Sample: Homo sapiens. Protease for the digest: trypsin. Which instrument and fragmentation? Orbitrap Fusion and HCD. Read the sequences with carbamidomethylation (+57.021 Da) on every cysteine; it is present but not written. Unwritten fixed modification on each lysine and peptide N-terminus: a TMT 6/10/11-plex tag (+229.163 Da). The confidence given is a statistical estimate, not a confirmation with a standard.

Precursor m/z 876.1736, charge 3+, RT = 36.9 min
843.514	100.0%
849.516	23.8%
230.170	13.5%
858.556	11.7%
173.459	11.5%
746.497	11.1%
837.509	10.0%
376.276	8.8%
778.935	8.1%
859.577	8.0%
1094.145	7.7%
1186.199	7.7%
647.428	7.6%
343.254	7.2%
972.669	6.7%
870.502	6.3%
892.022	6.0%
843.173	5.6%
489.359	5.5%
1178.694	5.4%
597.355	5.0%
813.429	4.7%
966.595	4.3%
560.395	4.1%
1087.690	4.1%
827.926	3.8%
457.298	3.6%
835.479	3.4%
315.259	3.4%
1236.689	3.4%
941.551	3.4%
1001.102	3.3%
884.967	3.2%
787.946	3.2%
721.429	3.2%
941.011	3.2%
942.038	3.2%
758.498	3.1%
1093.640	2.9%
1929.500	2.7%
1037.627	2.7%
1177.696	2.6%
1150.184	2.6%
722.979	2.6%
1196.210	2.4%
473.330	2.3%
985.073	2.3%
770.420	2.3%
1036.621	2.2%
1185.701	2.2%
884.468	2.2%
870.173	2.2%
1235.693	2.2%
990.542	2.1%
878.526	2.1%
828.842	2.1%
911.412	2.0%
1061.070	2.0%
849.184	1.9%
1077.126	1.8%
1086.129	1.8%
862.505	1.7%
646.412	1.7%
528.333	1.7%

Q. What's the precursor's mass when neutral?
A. 2625.499 Da, obtained as 3 × (m/z − 1.00728).

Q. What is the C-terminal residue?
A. Lysine [K].

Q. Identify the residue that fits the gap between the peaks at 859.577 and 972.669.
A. The two peaks differ by 113.092; this matches leucine or isoleucine (L/I), residue mass 113.084.

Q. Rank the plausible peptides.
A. INAS(+79.97)TDSLAKDLIVSALK
Estimated confidence: 0.98
Alternatives: n/a

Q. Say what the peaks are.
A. {"376.276": "y1", "489.359": "y2", "560.395": "y3", "647.428": "y4", "746.497": "y5", "859.577": "y6", "972.669": "y7", "1087.690": "y8", "722.979": "y9(2+)", "758.498": "y10(2+)", "858.556": "y12(2+)", "966.595": "y14(2+)", "343.254": "b1", "457.298": "b2", "528.333": "b3", "911.412": "b6", "770.420": "b10(2+)", "827.926": "b11(2+)", "884.468": "b12(2+)", "941.011": "b13(2+)", "990.542": "b14(2+)", "1001.102": "y15-H3PO4(2+)", "1036.621": "y16-H3PO4(2+)", "1093.640": "y17-H3PO4(2+)", "597.355": "b4-H3PO4", "813.429": "b6-H3PO4", "721.429": "b10-H3PO4(2+)", "778.935": "b11-H3PO4(2+)", "835.479": "b12-H3PO4(2+)", "892.022": "b13-H3PO4(2+)", "941.551": "b14-H3PO4(2+)", "985.073": "b15-H3PO4(2+)", "1061.070": "b16-NH3(2+)", "1077.126": "b17-H3PO4(2+)", "315.259": "a1", "843.514": "precursor-H3PO4(3+)", "870.173": "precursor-H2O(3+)", "870.502": "precursor-NH3(3+)", "230.170": "whole tag", "884.967": "b12(2+) iso1"}

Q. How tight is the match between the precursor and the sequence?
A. Calculated m/z: 876.1727; error: +1.0 ppm.

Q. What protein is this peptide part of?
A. A-kinase anchor protein 4 (AKAP4, Q5JQC9), residues 533 to 550.

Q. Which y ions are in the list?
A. y1, y2, y3, y4, y5, y6, y7, y8, y9, y10, y12 and y14.

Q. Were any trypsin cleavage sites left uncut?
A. 1, located after K10.